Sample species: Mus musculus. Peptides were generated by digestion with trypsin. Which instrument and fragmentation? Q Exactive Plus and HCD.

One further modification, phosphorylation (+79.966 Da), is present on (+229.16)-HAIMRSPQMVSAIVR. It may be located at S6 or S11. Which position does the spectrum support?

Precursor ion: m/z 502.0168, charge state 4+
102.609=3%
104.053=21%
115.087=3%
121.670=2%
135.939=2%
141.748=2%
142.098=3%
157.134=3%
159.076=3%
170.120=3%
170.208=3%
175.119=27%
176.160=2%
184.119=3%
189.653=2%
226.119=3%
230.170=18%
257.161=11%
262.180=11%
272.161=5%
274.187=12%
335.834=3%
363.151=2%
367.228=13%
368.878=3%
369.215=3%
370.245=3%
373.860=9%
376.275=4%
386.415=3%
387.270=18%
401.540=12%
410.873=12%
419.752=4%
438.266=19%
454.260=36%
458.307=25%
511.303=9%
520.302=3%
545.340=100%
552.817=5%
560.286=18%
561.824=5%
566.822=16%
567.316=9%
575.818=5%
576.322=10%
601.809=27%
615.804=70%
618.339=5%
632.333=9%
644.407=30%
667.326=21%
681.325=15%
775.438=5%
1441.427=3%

(+229.16)-HAIMRS(+79.97)PQMVSAIVR, with S6 as the site. Fits S6, not S11: y5 at 545.340, b8++ at 615.804 and y6 at 644.407.

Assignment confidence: 0.99
Interpreted peaks: {"M immonium": 104.053, "int SA": 159.076, "y1": 175.119, "b1++": 184.119, "int PQ": 226.119, "intact tag": 230.170, "y2-NH3": 257.161, "int SAI": 272.161, "y2": 274.187, "b6+++": 335.834, "b1": 367.228, "y3-NH3": 370.245, "y3": 387.270, "b8+++": 410.873, "b5++": 419.752, "b2": 438.266, "b6-H3PO4++": 454.260, "y4": 458.307, "y5": 545.340, "b8-H3PO4++": 566.822, "b8++": 615.804, "b9-H3PO4++": 632.333, "y6": 644.407, "b9++": 681.325}